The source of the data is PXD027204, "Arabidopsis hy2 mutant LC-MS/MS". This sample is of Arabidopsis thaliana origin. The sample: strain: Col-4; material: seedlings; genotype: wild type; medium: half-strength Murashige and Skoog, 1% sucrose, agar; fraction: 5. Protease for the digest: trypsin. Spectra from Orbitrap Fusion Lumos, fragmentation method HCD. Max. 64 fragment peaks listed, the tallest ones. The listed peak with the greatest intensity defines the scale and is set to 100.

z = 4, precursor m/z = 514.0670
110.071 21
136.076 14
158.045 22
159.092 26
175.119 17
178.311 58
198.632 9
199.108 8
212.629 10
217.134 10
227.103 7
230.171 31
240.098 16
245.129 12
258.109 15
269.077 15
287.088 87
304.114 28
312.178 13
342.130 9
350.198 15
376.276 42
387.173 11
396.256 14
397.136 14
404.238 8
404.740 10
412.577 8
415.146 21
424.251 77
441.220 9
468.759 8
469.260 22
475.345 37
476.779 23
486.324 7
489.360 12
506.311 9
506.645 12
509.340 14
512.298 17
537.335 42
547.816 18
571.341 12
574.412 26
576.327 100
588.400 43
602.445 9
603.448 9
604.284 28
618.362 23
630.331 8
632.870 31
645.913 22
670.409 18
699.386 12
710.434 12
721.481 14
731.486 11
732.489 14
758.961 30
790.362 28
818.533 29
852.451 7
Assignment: [TMT6plex]-GHLPEN[Deamidated]K[TMT6plex]PFVVK[TMT6plex] - 99%
Calculated mass: 2052.2340 Da
Precursor mass error: +2.4 ppm
Bonds covered: 10 of 11
Neutral mass: 2052.239 Da
Residues the ladder does not order: G1-H2
Explained peaks:
- 376.276: y1
- 475.345: y2
- 574.412: y3
- 721.481: y4
- 818.533: y5
- 588.400: y6^2
- 645.913: y7^2
- 710.434: y8^2
- 758.961: y9^2
- 506.311: y9^3
- 424.251: b2
- 212.629: b2^2
- 537.335: b3
- 618.362: b7^2
- 412.577: b7^3
- 396.256: a2
- 509.340: a3
- 342.130: int PEN[Deamidated]
- 699.386: int PEN[Deamidated]K[TMT6plex]
- 110.071: Imm-H
- 230.171: intact tag
- 506.645: y9^3 isotope